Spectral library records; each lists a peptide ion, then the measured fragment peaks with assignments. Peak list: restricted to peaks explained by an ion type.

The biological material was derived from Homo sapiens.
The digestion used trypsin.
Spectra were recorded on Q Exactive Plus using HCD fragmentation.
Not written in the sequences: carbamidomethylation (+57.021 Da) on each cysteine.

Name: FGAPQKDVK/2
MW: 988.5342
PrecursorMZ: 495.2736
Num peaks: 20
120.081 41 F immonium
129.102 66 y1-H2O
130.086 25 y1-NH3
147.113 42 y1
205.097 84 b2
226.119 13 int. GAP
246.181 62 y2
276.133 12 b3
348.705 16 y6-H2O²⁺
354.217 12 int. PQK
357.709 42 y6²⁺
421.741 10 y8²⁺
486.760 11 p-NH3²⁺
489.304 10 y4
568.310 14 int. PQKDV
714.417 100 y6
726.359 17 b7-H2O
744.368 40 b7
785.448 14 y7
842.477 34 y8
Assignment confidence: secure

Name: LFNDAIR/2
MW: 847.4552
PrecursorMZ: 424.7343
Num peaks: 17
120.081 37 F immonium
158.093 3 y1-NH3
175.119 20 y1
185.127 2 int. AI
230.076 4 int. ND
233.165 43 a2
261.159 6 b2
271.175 6 y2-NH3
288.201 5 y2
301.114 7 int. NDA
342.213 2 y3-NH3
359.241 26 y3
474.266 16 y4
571.282 13 y5-NH3
588.310 100 y5
718.355 6 y6-NH3
735.378 58 y6
Assignment confidence: secure